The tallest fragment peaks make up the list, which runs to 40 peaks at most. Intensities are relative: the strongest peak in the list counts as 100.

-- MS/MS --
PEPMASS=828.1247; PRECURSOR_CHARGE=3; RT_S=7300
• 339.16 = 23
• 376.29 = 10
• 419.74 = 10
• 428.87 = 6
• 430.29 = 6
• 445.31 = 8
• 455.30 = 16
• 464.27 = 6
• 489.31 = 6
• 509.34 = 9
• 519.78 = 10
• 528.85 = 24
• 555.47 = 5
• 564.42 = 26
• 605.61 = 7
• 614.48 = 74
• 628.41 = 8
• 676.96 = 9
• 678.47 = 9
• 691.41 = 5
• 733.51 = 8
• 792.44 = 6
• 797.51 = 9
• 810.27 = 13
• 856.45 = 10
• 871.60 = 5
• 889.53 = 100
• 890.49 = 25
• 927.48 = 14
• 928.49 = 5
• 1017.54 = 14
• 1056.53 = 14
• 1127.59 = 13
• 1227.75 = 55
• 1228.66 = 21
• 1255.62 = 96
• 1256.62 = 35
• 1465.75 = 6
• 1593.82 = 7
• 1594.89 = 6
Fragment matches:
376.29	y1
489.31	y2
691.41	y4
792.44	y5
889.53	y6
445.31	y6^2
1017.54	y7
1227.75	y9
614.48	y9^2
678.47	y10^2
430.29	b2
856.45	b6
428.87	b6^2
927.48	b7
464.27	b7^2
1056.53	b8
528.85	b8^2
1127.59	b9
564.42	b9^2
1255.62	b10
628.41	b10^2
676.96	b11^2
1465.75	b12
733.51	b12^2
1593.82	b13
797.51	b13^2
871.60	y6-18
555.47	b9-18^2
509.34	b3-18 or y7^2
890.49	y6+i
928.49	b7+i
1228.66	y9+i
1256.62	b10+i
1594.89	b13+i
Proposed peptide: (tmt)-VTPNNTAEAQPLQPTSDLK(tmt) - 99%
Modifications: a TMT 6/10/11-plex tag on the N-terminus and a TMT 6/10/11-plex tag on K19 | Mass error: +1.7 ppm | Explained intensity: 89% | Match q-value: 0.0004 | Precursor neutral mass: 2481.352 Da | Stretches of unproven order: V1-T2, P3-T6, S16-D17

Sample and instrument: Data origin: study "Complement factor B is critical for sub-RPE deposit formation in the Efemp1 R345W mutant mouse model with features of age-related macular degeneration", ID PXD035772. Source organism: Mus musculus. Proteins were cut into peptides with trypsin. How were the spectra acquired? On Orbitrap Fusion Lumos, using CID. MS2 resolution: low (0.5 m/z tolerance).